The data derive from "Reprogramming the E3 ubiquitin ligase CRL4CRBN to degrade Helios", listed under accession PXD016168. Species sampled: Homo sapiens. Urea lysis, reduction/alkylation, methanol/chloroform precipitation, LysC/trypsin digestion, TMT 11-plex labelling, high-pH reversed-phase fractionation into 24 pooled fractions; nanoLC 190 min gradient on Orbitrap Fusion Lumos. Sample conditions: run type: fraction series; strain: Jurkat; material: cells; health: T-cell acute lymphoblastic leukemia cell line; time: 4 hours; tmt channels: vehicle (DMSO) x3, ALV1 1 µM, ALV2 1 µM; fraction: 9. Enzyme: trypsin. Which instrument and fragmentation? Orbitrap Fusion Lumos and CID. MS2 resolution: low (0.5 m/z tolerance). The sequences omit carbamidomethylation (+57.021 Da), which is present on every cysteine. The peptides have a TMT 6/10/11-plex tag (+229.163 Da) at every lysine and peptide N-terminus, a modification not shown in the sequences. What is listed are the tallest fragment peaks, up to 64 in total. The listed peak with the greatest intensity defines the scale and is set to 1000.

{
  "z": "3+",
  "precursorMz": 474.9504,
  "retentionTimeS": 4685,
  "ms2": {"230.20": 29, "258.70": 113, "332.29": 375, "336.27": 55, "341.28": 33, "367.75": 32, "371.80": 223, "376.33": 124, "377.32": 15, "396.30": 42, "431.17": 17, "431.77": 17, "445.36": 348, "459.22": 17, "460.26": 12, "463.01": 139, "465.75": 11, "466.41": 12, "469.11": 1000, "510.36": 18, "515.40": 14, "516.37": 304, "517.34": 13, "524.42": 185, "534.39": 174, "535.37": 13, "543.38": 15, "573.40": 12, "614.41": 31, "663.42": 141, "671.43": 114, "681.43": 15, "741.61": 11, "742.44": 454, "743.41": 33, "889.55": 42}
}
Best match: ELAAGAFGTK
Confidence: 0.99
Other contenders: none
Modified residues: only the fixed ones
Theoretical neutral mass: 1421.8284 Da
Precursor mass error: +0.7 ppm
Bonds covered: 6 of 9
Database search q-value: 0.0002
From protein: Helicase-like transcription factor (HLTF, Q14527)
Protein's organism: Homo sapiens
Precursor neutral mass: 1421.829 Da
Order taken from the database: E1-A3, G8-T9
Peak annotations: 376.33 y1; 534.39 y3; 341.28 y4++; 543.38 b3; 614.41 b4; 671.43 b5; 336.27 b5++; 742.44 b6; 371.80 b6++; 889.55 b7; 445.36 b7++; 516.37 y3-H2O; 663.42 y4-H2O; 367.75 y5-H2O++; 396.30 y6-H2O++; 469.11 p-H2O+++; 377.32 y1 isotope; 517.34 y3-H2O isotope; 535.37 y3 isotope; 743.41 b6 isotope